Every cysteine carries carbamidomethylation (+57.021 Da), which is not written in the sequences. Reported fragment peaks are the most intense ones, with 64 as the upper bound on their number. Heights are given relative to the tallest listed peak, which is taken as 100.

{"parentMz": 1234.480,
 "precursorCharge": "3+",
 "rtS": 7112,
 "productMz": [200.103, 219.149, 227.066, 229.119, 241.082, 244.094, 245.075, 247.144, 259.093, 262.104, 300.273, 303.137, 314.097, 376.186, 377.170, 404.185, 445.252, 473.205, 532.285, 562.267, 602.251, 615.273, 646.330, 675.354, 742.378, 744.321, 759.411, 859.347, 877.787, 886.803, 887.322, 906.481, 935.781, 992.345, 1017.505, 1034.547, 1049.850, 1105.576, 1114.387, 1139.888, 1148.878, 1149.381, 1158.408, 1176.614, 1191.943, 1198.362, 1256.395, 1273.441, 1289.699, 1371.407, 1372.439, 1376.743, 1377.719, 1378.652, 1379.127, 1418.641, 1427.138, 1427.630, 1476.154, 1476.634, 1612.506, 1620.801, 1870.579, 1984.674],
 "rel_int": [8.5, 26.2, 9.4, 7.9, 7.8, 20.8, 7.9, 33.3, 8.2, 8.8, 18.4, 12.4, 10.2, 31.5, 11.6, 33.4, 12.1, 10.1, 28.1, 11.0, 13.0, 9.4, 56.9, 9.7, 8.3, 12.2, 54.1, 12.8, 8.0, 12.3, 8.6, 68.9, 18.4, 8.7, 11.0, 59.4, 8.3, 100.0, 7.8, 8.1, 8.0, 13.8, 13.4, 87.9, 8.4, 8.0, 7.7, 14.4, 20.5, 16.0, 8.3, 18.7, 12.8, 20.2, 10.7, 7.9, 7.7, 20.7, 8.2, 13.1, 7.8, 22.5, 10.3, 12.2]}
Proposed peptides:
1. VREDDEDS(+79.97)DDDGS(+79.97)DEEIDESLAAQFLNSGNVR: 0.99
Modifications: phosphorylation on S8 and phosphorylation on S13
Calculated monoisotopic mass: 3700.4211 Da
Explained intensity: 60%
Backbone bonds with an ion: 15 of 31
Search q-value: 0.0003
Protein: E3 ubiquitin-protein ligase TRIP12 (TRIP12, Q14669)
Species: Homo sapiens
Observed mass: 3700.418 Da
Order taken from the database: V1-D5, S8-D10, D11-I17, D18-E19, G29-R32
Matched peaks: 1105.576 is y10; 1176.614 is y11; 906.481 is y8; 1034.547 is y9; 646.330 is y6; 759.411 is y7; 532.285 is y5; 1620.801 is y15; 1289.699 is y12; 1376.743 is y13; 1273.441 is b11-H3PO4; 1158.408 is b10-H3PO4; 859.347 is b7; 744.321 is b6; 445.252 is y4; 1017.505 is y9-NH3; 1870.579 is b16-H3PO4; 615.273 is b5; 227.066 is int ED-H2O; 992.345 is b17-H3PO4++; 200.103 is int AQ; 742.378 is y7-NH3; 1049.850 is b18-H3PO4++; 259.093 is int EE; 1198.362 is b20-NH3++; 245.075 is int ED; 229.119 is int ID; 1612.506 is b14-H3PO4; 241.082 is int EE-H2O; 1256.395 is b10

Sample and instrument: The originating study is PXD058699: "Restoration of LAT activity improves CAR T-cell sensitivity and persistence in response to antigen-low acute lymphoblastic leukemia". The sample material stems from Homo sapiens. Experimental condition: strain: Jurkat (CD22BBz CAR clone) co-incubated with NALM6; material: cells; time: 15 min co-incubation; extract: phosphopeptides (TiO2 and Fe-NTA enrichment); fraction: high pH fraction 5. Digestion: trypsin. Fragmentation: HCD; instrument: Q Exactive HF-X.